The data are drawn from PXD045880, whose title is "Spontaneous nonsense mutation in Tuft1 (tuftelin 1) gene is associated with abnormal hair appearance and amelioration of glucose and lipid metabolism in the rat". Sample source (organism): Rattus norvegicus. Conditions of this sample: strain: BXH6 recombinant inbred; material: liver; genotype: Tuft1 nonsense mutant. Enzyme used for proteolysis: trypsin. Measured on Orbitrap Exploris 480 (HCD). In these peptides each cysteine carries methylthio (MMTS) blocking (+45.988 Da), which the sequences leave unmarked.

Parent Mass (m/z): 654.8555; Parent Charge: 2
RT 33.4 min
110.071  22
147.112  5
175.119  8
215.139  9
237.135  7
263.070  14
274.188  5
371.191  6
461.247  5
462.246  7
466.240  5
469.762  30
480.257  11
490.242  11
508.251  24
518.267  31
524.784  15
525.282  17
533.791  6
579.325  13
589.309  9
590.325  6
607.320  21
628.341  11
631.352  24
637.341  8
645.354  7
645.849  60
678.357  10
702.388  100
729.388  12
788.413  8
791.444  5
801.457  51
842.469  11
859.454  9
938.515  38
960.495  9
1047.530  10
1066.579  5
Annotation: y1 +R = 175.119; y5 = 461.247; y6 +G = 518.267; y7 +L = 631.352; y8 +A = 702.388; y9 +V = 801.457; y10 +H = 938.515; y10++ = 469.762; y11 +Q = 1066.579; y11++ = 533.791; b3 +ELQ = 371.191; b4 +H = 508.251; b5 +V = 607.320; b6 +A = 678.357; b7 +L = 791.444; y11-H2O++ = 524.784; y11-NH3++ = 525.282; b4-H2O = 490.242; b5-H2O = 589.309; a2 = 215.139; a4 = 480.257; a5 = 579.325; precursor-H2O++ = 645.849; int HV = 237.135; H immonium = 110.071
Matches: {"ELQHVALGGAGTR": "99%"}
Modified residues: none
Molecular formula: C55H93N19O18
Calculated monoisotopic mass: 1307.6946 Da
Precursor mass error: +1.4 ppm
Matched intensity: 81%
Bond coverage: 8 of 12
Protein match: Secretory carrier-associated membrane protein (Scamp3, E9PTW1)
Protein positions: 122-134
Organism: Rattus norvegicus
Likely interfering peptide: M(+15.99)DSTANEVEAVK, charge 2, m/z 655.30; its peaks: y1 = 147.112; b2 = 263.070; y7 = 788.413; y8 = 859.454; y9 = 960.495; y10 = 1047.530